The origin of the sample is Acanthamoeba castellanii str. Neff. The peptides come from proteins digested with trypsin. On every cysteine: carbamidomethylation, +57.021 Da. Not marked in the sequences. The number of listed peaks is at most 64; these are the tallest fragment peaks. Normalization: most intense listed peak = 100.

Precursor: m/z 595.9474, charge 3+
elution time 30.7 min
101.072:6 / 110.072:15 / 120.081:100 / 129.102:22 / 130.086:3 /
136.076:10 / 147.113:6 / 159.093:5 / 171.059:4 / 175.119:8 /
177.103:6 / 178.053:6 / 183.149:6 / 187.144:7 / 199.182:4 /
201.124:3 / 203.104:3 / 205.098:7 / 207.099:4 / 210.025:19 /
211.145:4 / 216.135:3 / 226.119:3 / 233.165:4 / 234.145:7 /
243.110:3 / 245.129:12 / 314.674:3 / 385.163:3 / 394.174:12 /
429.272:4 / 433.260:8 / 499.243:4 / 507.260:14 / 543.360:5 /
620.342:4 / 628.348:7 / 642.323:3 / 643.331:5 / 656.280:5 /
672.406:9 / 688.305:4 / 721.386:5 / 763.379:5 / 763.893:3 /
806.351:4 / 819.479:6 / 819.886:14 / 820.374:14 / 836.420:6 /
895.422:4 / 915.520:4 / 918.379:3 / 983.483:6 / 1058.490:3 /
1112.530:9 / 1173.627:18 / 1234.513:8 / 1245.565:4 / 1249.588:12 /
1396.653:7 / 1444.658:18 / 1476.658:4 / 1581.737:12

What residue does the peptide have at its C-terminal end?
Lysine, written K.

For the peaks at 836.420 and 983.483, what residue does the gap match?
Observed 147.063, residue mass 147.068, matched to phenylalanine (F).

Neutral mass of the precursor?
1784.820 Da, where the mass equals 3 times (m/z − 1.00728).

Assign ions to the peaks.
147.11	y1
234.15	y2
394.17	y3
507.26	y4
620.34	y5
721.39	y6
836.42	y7
983.48	y8
1112.53	y9
1249.59	y10
1396.65	y11
1581.74	y13
819.89	y14^2
205.10	b2
820.37	b14^2
129.10	y1-H2O
130.09	y1-NH3
216.14	y2-H2O
245.13	y4-H2O^2
177.10	a2
243.11	internal GGQ
101.07	imm Q
110.07	imm H
120.08	imm F

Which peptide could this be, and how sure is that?
FGGQFHEFDTILCSK
Match probability: 0.99
Likely also present: IQYHYTNEQLPLTMWYHDHVMTR [z=5] - y1 175.12, y5 643.33, y7 895.42, y8 1058.49, y11 1476.66